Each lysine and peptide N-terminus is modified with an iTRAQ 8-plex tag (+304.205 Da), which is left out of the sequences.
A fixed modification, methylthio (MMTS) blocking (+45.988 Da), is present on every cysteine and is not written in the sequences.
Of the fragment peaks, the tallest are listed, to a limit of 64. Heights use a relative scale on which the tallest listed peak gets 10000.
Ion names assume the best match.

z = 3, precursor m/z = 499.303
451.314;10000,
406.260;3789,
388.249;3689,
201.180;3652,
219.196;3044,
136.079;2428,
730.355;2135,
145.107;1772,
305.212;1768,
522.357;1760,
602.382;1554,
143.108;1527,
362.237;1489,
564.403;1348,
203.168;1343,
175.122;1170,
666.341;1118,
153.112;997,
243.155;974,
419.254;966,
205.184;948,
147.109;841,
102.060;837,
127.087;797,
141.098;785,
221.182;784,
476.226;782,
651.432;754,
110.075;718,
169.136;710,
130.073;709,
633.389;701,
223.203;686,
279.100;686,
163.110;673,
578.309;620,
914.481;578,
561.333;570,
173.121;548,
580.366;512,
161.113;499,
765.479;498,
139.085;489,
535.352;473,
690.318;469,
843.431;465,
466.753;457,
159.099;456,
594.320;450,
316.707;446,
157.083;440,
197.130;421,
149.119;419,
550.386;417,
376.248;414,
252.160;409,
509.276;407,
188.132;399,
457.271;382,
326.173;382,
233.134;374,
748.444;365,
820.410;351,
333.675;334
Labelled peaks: {"451.314": "y1 +K", "564.403": "y2 +L", "651.432": "y3 +S", "765.479": "y4 +N", "406.260": "b1 +T", "602.382": "b3 +PV", "748.444": "y4-NH3", "914.481": "b6-H2O", "326.173": "PVE internal", "305.212": "cleaved tag"}
Putative peptide: TPVENSLK
Reliability: very strong, 99%
Lower-ranked matches: none found
Modified residues: only the fixed ones
Precursor neutral mass: 1494.887 Da
Stretches of unproven order: P2-V3

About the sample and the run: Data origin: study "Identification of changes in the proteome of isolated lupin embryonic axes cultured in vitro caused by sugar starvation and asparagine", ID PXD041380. The study covers Lupinus albus and Lupinus mutabilis. Experimental condition: material: embryonic axes; time: 96 h in vitro culture; medium: Heller medium. The digest was prepared with trypsin. MS used: Q Exactive.